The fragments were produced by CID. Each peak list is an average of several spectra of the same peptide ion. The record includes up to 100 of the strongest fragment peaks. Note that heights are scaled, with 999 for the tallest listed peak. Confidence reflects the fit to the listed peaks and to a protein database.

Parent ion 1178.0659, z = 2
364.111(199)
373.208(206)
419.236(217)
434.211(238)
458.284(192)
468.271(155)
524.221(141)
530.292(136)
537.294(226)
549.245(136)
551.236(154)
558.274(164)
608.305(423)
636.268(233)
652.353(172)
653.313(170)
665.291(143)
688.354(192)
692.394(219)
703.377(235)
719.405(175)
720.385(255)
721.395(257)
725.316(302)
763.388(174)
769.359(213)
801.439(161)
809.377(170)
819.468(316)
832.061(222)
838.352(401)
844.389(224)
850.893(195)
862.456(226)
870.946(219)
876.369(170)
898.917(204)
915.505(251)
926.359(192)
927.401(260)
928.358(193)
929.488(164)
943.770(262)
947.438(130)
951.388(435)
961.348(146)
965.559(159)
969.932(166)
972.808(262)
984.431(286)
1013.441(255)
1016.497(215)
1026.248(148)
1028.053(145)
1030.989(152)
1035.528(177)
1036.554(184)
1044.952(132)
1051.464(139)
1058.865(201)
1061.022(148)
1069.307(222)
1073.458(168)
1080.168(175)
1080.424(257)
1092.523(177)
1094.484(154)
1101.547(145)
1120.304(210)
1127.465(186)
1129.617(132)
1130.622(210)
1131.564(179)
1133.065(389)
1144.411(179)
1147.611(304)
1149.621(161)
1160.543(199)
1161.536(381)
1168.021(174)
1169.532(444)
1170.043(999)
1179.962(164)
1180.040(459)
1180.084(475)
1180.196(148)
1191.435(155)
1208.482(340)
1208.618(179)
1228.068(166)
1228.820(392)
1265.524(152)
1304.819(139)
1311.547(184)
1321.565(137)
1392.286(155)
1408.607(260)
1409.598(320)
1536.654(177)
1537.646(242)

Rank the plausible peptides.
LTSALSFVQSLQENNSSDC[+57.0215]VR, probability 99%

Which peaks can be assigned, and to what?
373.208 b4, 434.211 y3, 468.271 b5-18, 549.245 y4, 636.268 y5, 692.394 a7, 720.385 b7, 801.439 b8-18, 809.377 y14-18(2+), 819.468 b8, 929.488 b9-18, 951.388 y8, 1080.424 y9, 1129.617 b11-18, 1130.622 b11-17, 1147.611 b11, 1169.532 parent-17(2+), 1170.043 parent-17(2+) iso1, 1191.435 y10-17, 1208.482 y10, 1321.565 y11, 1408.607 y12, 1409.598 y12 iso1, 1536.654 y13, 1537.646 y13 iso1

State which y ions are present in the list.
y3, y4, y5, y8, y9, y10, y11, y12 and y13.

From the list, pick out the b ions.
b4, b7, b8 and b11.

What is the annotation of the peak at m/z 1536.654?
The peak at m/z 1536.654 is assigned to y13, which represents the last 13 residues (QSLQENNSSDCVR), charge 1+.